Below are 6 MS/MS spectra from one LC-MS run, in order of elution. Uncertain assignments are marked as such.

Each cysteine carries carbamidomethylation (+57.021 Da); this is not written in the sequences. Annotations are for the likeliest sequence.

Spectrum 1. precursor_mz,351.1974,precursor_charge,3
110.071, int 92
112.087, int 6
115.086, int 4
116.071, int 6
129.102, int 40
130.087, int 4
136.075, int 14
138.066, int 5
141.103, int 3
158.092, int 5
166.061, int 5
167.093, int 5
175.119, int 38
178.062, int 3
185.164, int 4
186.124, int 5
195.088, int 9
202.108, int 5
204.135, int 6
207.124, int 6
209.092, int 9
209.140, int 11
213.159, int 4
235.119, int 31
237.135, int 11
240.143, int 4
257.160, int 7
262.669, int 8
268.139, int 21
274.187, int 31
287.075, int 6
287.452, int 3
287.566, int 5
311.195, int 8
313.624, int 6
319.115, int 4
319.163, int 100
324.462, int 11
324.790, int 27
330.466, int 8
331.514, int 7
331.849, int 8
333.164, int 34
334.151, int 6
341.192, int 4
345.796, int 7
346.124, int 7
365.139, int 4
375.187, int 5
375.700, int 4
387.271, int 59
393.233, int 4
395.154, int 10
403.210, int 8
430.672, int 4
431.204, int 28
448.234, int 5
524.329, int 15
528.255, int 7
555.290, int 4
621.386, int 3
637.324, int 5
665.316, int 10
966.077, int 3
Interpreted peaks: no assignments
Candidate: unknown

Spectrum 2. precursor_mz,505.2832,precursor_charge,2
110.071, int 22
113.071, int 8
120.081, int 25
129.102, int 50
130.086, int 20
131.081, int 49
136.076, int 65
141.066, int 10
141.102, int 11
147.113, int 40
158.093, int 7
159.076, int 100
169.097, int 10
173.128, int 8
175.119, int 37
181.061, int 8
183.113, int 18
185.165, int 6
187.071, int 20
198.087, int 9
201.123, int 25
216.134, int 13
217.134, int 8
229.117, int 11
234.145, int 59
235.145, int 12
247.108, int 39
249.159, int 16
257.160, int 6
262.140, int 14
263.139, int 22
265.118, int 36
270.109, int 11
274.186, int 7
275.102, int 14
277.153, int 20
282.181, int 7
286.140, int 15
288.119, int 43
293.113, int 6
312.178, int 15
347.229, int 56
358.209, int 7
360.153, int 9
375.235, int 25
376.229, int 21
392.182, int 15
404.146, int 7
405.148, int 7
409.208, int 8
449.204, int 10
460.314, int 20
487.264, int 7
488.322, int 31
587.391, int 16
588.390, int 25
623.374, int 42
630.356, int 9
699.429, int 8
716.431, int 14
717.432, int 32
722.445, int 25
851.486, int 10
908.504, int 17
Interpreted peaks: 147.113 y1 +K, 234.145 y2 +S, 347.229 y3 +L, 460.314 y4 +I, 623.374 y5 +Y, 722.445 y6 +V, 851.486 y7 +E, 908.504 y8 +G, 159.076 b2 +TG, 288.119 b3 +E, 129.102 y1-18, 130.086 y1-17, 216.134 y2-18, 141.066 b2-18, 270.109 b3-18, 131.081 a2, 173.128 LS-28 internal, 183.113 LS-18 internal, 187.071 GE internal, 201.123 LS internal, 229.117 EV internal, 235.145 VY-28 internal, 249.159 YI-28 internal, 263.139 VY internal, 277.153 YI internal, 286.140 GEV internal, 392.182 EVY internal, 449.204 GEVY internal, 136.076 imm. Y
Candidate: TGEVYILSK (99%)
Intensity explained: 61%

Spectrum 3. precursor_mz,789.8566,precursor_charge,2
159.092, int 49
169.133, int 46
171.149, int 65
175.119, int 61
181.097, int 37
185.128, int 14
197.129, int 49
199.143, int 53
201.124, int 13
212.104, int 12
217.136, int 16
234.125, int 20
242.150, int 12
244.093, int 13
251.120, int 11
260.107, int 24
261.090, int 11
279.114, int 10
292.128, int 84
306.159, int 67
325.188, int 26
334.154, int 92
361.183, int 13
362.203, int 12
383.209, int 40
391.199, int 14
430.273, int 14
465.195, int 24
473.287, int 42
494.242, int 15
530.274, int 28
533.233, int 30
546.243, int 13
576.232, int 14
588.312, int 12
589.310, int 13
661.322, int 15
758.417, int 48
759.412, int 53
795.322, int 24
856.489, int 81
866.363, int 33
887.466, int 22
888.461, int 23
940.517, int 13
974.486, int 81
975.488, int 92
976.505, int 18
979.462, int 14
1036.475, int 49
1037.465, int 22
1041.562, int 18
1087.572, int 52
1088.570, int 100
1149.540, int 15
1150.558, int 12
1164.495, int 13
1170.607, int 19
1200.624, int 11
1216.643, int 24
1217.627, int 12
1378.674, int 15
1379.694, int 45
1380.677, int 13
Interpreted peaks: 175.119 y1 +R, 361.183 y3 +AD, 533.233 y5 +GD, 795.322 y7 +FD, 866.363 y8 +A, 979.462 y9 +L, 1036.475 y10 +G, 1149.540 y11 +L, 244.093 b3 +AN[Deamidated]G
Candidate: AN[Deamidated]GADLGLAFDGDADR (90%)
Intensity explained: 13%

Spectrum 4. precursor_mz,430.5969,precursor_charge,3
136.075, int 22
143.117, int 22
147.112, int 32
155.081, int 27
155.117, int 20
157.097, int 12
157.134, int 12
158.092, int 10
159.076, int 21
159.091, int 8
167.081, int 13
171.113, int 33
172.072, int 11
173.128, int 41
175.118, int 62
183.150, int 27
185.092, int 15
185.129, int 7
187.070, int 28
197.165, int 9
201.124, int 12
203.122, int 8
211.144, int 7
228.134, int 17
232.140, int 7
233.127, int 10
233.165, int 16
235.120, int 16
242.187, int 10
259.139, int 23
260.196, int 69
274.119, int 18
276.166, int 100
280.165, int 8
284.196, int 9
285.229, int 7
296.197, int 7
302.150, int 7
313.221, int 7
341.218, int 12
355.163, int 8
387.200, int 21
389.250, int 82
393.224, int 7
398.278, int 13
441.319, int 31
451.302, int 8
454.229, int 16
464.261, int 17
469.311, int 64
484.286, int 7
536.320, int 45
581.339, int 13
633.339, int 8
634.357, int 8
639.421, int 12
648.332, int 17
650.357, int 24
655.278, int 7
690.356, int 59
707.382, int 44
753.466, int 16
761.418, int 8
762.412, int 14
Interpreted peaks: 175.118 y1 +R, 276.166 y2 +T, 389.250 y3 +I, 536.320 y4 +F, 650.357 y5 +N, 707.382 y6 +G, 242.187 b2 +KI, 398.278 b4 +GV, 469.311 b5 +A, 639.421 b7 +LG, 753.466 b8 +N, 158.092 y1-17, 259.139 y2-17, 633.339 y5-17, 690.356 y6-17, 451.302 b5-18, 441.319 a5, 143.117 IG-28 internal, 157.097 GV internal, 157.134 AL-28 internal, 171.113 IG internal, 172.072 GN internal, 185.129 AL internal, 228.134 GVA internal, 284.196 VAL internal, 341.218 IGVA internal
Candidate: KIGVALGNFITR selected as M+1 (99%)
Intensity explained: 55%

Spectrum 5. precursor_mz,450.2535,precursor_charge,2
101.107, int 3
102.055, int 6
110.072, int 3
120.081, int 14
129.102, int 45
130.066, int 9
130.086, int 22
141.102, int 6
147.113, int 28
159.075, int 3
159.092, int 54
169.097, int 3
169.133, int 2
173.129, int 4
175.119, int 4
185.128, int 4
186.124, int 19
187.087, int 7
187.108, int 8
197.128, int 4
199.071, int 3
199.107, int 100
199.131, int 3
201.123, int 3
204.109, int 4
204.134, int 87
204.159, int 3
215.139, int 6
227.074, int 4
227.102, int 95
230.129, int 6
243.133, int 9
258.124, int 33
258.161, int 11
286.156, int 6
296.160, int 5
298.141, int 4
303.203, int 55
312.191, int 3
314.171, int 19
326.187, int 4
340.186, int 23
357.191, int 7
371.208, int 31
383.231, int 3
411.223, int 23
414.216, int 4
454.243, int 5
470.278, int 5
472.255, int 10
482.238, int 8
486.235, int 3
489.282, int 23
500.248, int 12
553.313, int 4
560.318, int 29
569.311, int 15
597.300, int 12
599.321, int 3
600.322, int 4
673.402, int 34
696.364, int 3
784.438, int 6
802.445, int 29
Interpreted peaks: 147.113 y1 +K, 204.134 y2 +G, 303.203 y3 +V, 489.282 y4 +W, 560.318 y5 +A, 673.402 y6 +I, 802.445 y7 +E, 227.102 b2 +PE, 340.186 b3 +I, 411.223 b4 +A, 597.300 b5 +W, 696.364 b6 +V, 129.102 y1-18, 130.086 y1-17, 186.124 y2-18, 187.108 y2-17, 472.255 y4-17, 784.438 y7-18, 199.107 a2, 312.191 a3, 383.231 a4, 569.311 a5, 185.128 IA internal, 215.139 EI-28 internal, 230.129 AW-28 internal, 243.133 EI internal, 258.124 AW internal, 258.161 WV-28 internal, 286.156 WV internal, 296.160 EIA-18 internal, 314.171 EIA internal, 357.191 AWV internal, 371.208 IAW internal, 414.216 AWVG internal, 470.278 IAWV internal, 500.248 EIAW internal, 101.107 imm. K, 102.055 imm. E, 159.092 imm. W
Candidate: PEIAWVGK (99%)
Intensity explained: 89%

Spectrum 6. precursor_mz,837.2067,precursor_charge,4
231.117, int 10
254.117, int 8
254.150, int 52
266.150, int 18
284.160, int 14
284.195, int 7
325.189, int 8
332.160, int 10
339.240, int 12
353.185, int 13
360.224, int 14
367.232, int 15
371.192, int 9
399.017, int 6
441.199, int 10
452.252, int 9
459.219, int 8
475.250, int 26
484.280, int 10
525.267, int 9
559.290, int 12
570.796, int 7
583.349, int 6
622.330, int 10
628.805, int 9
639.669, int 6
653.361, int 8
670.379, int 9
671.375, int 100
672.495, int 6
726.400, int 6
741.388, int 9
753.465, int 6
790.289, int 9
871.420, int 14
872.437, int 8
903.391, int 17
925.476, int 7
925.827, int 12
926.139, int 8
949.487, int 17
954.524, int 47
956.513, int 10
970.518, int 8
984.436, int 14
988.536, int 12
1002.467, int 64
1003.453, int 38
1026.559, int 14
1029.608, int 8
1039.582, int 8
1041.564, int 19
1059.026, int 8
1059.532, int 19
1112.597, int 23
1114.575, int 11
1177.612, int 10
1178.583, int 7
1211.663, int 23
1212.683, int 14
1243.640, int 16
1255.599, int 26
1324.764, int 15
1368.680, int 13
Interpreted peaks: 360.224 y3 +NVK, 475.250 y4 +N[Deamidated], 671.375 y6 +PV, 954.524 y9 +PSV, 1041.564 y10 +S, 1112.597 y11 +A, 1211.663 y12 +V, 1324.764 y13 +I, 903.391 b8, 1002.467 b9 +V, 1255.599 b12 +PVG, 1368.680 b13 +L, 984.436 b9-18, 254.150 PVG internal, 266.150 VSP-18 internal, 284.160 VSP internal, 284.195 GLI internal, 332.160 PYA internal, 367.232 PVGL internal, 371.192 VSPS internal, 441.199 PDDL internal, 525.267 PVN[Deamidated]NV internal
Candidate: MPYAPDDLVPVGLIAVSPSVIVASPSVPVN[Deamidated]NVK (85%)
Intensity explained: 55%

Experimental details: The sample was taken from Cupriavidus metallidurans CH34. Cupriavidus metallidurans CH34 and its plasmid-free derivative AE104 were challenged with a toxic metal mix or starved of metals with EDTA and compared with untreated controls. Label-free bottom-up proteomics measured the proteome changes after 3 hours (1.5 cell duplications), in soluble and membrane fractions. Recorded for this sample: medium: Tris-buffered mineral salt medium with sodium gluconate. Enzyme used for proteolysis: trypsin. MS/MS on Orbitrap Exploris 480, fragmentation by HCD.